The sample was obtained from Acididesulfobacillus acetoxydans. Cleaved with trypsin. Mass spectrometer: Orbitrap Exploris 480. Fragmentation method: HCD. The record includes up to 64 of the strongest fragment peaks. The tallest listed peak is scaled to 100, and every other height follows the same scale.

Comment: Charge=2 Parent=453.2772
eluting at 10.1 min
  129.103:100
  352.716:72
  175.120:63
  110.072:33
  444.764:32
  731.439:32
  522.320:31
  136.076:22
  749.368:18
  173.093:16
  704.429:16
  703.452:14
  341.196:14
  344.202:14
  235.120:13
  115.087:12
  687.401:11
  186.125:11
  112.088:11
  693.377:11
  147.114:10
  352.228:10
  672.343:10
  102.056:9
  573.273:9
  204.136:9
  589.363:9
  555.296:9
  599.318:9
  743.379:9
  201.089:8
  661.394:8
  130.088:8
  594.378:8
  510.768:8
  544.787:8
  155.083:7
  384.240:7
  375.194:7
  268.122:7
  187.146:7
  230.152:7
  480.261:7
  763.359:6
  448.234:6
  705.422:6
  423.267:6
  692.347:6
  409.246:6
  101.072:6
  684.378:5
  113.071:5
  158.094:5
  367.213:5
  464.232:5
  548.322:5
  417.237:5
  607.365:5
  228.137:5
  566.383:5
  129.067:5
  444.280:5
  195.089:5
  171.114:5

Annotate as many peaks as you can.
175.120 → y1 +R
522.320 → y4 +PLH
129.067 → b2 +AG
228.137 → b3 +V
384.240 → b4 +R
594.378 → b6 +PL
731.439 → b7 +H
158.094 → y1-NH3
661.394 → y5-NH3
409.246 → y7-NH3++
367.213 → b4-NH3
101.072 → a2
566.383 → a6
444.764 → p-NH3++
110.072 → Imm-H
112.088 → Imm-R-NH3

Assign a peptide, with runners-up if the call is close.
{"AGVRPLHR": "95%"}

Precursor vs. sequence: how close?
theoretical_mz=453.2750; error=+4.8 ppm.